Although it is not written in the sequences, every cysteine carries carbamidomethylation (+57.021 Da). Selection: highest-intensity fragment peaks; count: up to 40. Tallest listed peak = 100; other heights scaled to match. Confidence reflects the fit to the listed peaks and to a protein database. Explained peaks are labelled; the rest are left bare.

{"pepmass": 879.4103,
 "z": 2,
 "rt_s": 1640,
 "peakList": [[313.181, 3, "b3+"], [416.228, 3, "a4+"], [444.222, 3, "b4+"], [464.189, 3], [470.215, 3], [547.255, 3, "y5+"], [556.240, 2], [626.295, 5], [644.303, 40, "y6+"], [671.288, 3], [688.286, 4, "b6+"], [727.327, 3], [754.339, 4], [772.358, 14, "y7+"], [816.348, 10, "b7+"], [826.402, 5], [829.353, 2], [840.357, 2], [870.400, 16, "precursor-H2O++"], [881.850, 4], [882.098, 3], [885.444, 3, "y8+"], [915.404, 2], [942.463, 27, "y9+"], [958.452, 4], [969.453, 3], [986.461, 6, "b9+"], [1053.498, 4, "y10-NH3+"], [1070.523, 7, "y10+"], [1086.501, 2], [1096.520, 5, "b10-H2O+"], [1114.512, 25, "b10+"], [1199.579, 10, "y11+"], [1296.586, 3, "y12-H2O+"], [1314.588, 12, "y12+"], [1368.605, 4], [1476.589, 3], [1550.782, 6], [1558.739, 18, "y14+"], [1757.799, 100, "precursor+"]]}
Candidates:
- AQLMDEQGLQPN[Deamidated]GMPK [0.90]
Modifications: deamidation on N12
Chemical formula: C73H120N20O26S2
Theoretical neutral mass: 1756.8124 Da
Bonds covered: 10 of 15
Source protein: glutathione transferase (PDIGIT_LOCUS4452, A0A9W4UBV0)
Measured neutral mass: 1756.806 Da
Order not fixed by the main ion series: A1-Q2, N12-K16

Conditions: The analysed material came from Periconia digitata. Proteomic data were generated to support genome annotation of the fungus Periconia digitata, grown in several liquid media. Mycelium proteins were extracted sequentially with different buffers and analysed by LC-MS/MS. The proteins underwent trypsin digestion. The mass spectrometer used for acquisition was timsTOF Pro.